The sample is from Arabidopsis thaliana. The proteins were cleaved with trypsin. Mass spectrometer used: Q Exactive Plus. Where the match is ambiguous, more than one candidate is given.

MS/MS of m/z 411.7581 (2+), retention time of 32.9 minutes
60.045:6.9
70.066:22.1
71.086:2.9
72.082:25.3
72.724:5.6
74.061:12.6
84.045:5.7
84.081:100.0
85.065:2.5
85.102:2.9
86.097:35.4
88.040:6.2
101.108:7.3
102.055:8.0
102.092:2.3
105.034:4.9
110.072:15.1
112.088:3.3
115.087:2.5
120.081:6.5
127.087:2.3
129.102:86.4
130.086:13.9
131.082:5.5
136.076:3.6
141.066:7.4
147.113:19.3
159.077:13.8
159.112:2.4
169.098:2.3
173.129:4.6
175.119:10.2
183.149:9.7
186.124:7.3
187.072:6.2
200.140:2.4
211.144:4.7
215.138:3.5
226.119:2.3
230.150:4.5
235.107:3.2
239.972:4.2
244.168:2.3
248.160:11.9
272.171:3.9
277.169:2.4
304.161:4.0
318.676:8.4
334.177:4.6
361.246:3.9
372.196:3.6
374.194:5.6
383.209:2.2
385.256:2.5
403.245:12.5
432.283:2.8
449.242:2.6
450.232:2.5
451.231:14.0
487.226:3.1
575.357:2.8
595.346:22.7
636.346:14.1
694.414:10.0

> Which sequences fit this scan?
KVYALTK
Estimated probability: 99%
Not ruled out: nothing close

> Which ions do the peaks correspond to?
y1 +K = 147.113 | y2 +T = 248.160 | y3 +L = 361.246 | y4 +A = 432.283 | y5 +Y = 595.346 | y6 +V = 694.414 | b5 = 575.357 | y1-H2O = 129.102 | y1-NH3 = 130.086 | y2-H2O = 230.150 | b2-NH3 = 211.144 | a1 = 101.108 | p-NH3²⁺ = 403.245 | int VYA = 334.177 | int YALT = 449.242 | imm. V = 72.082 | imm. T = 74.061 | imm. K-NH3 = 84.081 | imm. L/I = 86.097 | imm. Y = 136.076

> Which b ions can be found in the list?
b5.

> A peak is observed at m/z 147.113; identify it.
The ion at m/z 147.113 is y1, corresponding to the last residue (K), charge 1+.

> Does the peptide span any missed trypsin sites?
n = 1; after K1.